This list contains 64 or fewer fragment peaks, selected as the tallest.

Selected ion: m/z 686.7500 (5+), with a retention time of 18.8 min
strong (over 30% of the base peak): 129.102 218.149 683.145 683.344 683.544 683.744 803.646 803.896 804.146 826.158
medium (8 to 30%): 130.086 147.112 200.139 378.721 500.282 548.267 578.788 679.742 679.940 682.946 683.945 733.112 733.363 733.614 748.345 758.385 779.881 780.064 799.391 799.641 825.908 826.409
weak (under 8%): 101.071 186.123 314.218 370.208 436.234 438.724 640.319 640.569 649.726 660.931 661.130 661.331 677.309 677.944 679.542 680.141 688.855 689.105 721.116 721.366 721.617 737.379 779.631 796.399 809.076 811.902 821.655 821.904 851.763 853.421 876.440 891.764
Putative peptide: KGKADAGKDGNNPAKNRDASTLQSQKAEGTGDAK selected as M+1
Assignment confidence: 90%
Molecular formula: C138H234N48O54 | Explained intensity: 61% | Bonds covered: 17 of 33 | Observed mass: 3428.714 Da (M+1 peak) | Residues the ladder does not order: A4-D5, A6-K8, G10-N12, P13-D18, A19-L22, G29-D32
Peak labels: 101.071 (immonium Q), 129.102 (y1-H2O), 130.086 (y1-NH3), 147.112 (y1), 186.123 (b2), 200.139 (y2-H2O), 218.149 (y2), 314.218 (b3), 370.208 (b8-NH3 2+), 378.721 (b8 2+), 436.234 (b9 2+), 438.724 (y9 2+), 500.282 (b5), 548.267 (y6), 578.788 (b12 2+), 660.931 (y33 5+), 661.130 (y33 5+ isotope), 661.331 (y33 5+ 2nd isotope), 677.309 (y7), 682.946 (p-H2O 5+), 683.145 (p-NH3 5+), 683.344 (p-NH3 5+ isotope), 683.544 (p-NH3 5+ 2nd isotope), 683.744 (p-NH3 5+ 3rd isotope), 737.379 (b22 3+), 748.345 (y8), 758.385 (y22 3+), 780.064 (b23 3+), 796.399 (y16 2+), 809.076 (b24 3+), 851.763 (b25 3+), 853.421 (y25 3+), 876.440 (y9), 891.764 (y26 3+)

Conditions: The sample material stems from Homo sapiens. Sample conditions: strain: K562; material: nuclear fraction; extract: total protein; method: nanoLC-MS/MS Q Exactive Plus, data-dependent; fraction: unfractionated. Protein digestion was performed with trypsin. Fragmentation = HCD.